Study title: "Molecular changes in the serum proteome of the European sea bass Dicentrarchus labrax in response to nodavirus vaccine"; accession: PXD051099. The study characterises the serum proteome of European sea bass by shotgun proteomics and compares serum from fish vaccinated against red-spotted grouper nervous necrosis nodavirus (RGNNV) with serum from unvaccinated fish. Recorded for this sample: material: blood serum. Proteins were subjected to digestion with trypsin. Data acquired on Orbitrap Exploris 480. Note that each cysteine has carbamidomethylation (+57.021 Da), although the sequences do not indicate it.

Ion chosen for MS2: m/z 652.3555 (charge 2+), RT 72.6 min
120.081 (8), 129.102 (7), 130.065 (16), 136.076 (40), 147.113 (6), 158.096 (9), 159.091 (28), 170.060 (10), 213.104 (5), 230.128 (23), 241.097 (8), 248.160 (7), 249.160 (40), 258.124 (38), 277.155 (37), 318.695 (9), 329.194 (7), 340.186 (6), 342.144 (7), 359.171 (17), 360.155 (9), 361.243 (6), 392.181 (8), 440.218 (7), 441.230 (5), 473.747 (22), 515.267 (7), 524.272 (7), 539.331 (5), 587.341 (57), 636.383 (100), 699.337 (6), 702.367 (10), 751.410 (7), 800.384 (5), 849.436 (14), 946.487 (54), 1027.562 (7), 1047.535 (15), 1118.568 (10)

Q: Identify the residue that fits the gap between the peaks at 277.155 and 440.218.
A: The separation is 163.063, consistent with tyrosine (Y) at residue mass 163.063.

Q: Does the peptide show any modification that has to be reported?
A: Modifications to report: none.

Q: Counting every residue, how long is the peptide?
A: It contains 11 residues.

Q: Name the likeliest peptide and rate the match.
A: YLYIDPPLPGR - near certain, 99%

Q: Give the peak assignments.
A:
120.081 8 ?
129.102 7 ?
130.065 16 ?
136.076 40 imm(Y)
147.113 6 ?
158.096 9 ?
159.091 28 ?
170.060 10 ?
213.104 5 ?
230.128 23 ?
241.097 8 ?
248.160 7 ?
249.160 40 a2
258.124 38 ?
277.155 37 b2
318.695 9 y6^2+
329.194 7 y3
340.186 6 ?
342.144 7 ?
359.171 17 ?
360.155 9 ?
361.243 6 ?
392.181 8 internal-YID
440.218 7 b3
441.230 5 ?
473.747 22 ?
515.267 7 ?
524.272 7 ?
539.331 5 y5
587.341 57 ?
636.383 100 y6
699.337 6 ?
702.367 10 ?
751.410 7 y7
800.384 5 ?
849.436 14 ?
946.487 54 ?
1027.562 7 y9
1047.535 15 ?
1118.568 10 ?
Probably mixed in: WATPFDPELTK (2+, m/z 652.83): y1 147.113, y2 248.160, b2 258.124, b3 359.171, y3 361.243, y5 587.341, y6 702.367, y7 849.436, y8 946.487, y9 1047.535, y10 1118.568